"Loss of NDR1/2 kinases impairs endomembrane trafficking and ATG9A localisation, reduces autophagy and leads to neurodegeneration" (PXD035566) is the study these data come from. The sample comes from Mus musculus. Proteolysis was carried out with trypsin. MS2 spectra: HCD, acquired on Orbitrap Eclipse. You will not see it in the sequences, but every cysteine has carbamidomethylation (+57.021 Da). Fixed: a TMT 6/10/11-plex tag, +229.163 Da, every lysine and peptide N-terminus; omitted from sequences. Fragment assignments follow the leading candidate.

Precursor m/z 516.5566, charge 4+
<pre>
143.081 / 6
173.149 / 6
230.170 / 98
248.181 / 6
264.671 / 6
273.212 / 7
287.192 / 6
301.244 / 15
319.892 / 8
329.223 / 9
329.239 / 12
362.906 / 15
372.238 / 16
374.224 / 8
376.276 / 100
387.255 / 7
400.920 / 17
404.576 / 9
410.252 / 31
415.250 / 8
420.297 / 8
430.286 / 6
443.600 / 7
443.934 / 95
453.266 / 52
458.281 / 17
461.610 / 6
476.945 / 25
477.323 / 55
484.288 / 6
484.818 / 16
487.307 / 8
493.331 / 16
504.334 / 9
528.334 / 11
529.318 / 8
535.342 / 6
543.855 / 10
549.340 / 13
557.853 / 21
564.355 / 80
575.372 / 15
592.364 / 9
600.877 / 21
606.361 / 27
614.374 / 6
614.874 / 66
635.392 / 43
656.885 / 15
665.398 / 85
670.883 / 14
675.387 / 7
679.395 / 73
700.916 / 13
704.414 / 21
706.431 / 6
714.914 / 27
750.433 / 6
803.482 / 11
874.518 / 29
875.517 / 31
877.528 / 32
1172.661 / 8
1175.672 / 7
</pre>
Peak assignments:
| m/z | ion |
|---|---|
| 143.08 | int(AA) |
| 230.17 | whole tag |
| 329.22 | b4 3+ |
| 372.24 | b5 3+ |
| 376.28 | y1 |
| 410.25 | b6 3+ |
| 420.30 | b3-NH3 2+ |
| 453.27 | b7 3+ |
| 476.95 | b8 3+ |
| 477.32 | y2 |
| 484.82 | b4-NH3 2+ |
| 493.33 | b4 2+ |
| 549.34 | b5-NH3 2+ |
| 557.85 | b5 2+ |
| 564.36 | y3 |
| 606.36 | b6-NH3 2+ |
| 614.87 | b6 2+ |
| 635.39 | y4 |
| 670.88 | b7-NH3 2+ |
| 679.40 | b7 2+ |
| 706.43 | y5 |
| 714.91 | b8 2+ |
| 750.43 | b9 2+ |
Proposed sequence: RKLEENEAASTK (99%)
Formula: C80[13C]12H158N21[15N]3O28; Matched intensity: 56%; Bond coverage: 8 of 11; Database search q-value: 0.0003; Protein's organism: Mus musculus; Order not shown by the fragments: R1-E4